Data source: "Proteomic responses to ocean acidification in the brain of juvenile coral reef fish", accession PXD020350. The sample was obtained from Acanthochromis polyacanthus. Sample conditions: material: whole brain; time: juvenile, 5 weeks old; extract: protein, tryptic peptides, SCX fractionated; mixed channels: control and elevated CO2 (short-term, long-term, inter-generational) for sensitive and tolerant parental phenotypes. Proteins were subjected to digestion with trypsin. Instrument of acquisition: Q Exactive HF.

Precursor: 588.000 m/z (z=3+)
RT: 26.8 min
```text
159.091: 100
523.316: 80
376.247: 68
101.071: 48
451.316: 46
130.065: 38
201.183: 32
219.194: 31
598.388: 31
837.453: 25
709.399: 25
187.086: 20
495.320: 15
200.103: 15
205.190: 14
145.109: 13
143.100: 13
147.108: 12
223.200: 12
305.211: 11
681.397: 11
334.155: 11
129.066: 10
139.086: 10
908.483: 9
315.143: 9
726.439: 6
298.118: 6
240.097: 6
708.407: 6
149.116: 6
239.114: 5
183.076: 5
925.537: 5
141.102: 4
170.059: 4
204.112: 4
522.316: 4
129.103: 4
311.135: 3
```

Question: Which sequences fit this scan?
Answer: [+304.2054]-AFWQAQQFK[+304.2054]
Estimated confidence: almost certain

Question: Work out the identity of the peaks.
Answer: 451.316 is y1+; 598.388 is y2+; 726.439 is y3+; 925.537 is y5+; 376.247 is b1+; 523.316 is b2+; 709.399 is b3+; 837.453 is b4+; 908.483 is b5+; 495.320 is a2+; 681.397 is a3+; 200.103 is QA internal; 315.143 is WQ internal; 334.155 is FW internal; 101.071 is immonium Q; 159.091 is immonium W; 305.211 is whole tag

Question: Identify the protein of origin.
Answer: Transketolase (A0A3Q1FBG6), residues 227 to 235.

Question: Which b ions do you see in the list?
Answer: b1, b2, b3, b4 and b5.

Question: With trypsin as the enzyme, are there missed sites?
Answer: Count: 0.